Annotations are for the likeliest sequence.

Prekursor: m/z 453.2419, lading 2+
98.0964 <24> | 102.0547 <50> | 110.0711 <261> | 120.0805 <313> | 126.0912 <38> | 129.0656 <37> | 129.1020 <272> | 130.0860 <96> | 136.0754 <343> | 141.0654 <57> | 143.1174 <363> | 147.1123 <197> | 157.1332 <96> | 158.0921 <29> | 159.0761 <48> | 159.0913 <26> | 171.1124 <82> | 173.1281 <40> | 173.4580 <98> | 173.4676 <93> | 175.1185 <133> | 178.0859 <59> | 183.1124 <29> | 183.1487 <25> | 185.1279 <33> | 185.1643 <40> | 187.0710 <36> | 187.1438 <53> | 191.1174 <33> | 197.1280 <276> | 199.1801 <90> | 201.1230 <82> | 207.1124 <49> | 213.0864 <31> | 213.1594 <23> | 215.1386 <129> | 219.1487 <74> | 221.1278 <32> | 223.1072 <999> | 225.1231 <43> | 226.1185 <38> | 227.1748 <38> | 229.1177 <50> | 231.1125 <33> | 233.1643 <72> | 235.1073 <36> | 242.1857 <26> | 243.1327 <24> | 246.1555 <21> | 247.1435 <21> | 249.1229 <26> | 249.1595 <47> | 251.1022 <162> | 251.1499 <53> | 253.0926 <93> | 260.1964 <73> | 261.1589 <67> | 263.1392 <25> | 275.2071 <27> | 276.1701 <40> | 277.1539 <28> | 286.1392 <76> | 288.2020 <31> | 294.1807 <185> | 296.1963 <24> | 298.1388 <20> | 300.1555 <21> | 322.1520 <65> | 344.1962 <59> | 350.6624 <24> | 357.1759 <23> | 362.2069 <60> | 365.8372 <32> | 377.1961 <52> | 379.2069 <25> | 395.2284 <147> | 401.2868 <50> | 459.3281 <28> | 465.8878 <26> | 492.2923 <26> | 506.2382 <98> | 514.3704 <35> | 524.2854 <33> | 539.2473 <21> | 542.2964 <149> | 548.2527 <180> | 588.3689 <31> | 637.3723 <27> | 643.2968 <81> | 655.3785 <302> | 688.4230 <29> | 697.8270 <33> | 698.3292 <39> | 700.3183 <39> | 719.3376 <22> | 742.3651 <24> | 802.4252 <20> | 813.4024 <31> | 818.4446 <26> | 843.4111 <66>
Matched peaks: [(147.1123, "y1 +K"), (294.1807, "y2 +F"), (395.2284, "y3 +T"), (542.2964, "y4 +F"), (655.3785, "y5 +L"), (818.4446, "y6 +Y"), (251.1022, "b2 +SY"), (129.1020, "y1-H2O"), (130.0860, "y1-NH3"), (276.1701, "y2-H2O"), (277.1539, "y2-NH3"), (524.2854, "y4-H2O"), (263.1392, "y4-NH3++"), (637.3723, "y5-H2O"), (223.1072, "a2"), (344.1962, "int. LFT-H2O"), (362.2069, "int. LFT"), (120.0805, "imm. F"), (136.0754, "imm. Y")]
Assignment: SYLFTFK
Assignment confidence: 0.99
Other candidates: none close
Modifications: none | Precursor error: -0.2 ppm | Intensity explained: 43% | Measured neutral mass: 904.469 Da | Stretches of unproven order: none

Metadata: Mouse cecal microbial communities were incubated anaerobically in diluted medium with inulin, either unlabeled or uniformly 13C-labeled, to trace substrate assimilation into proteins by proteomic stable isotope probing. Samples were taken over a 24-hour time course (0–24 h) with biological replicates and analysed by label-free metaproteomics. Peptides were produced with trypsin as the protease. Run on Orbitrap Fusion, fragmented with HCD.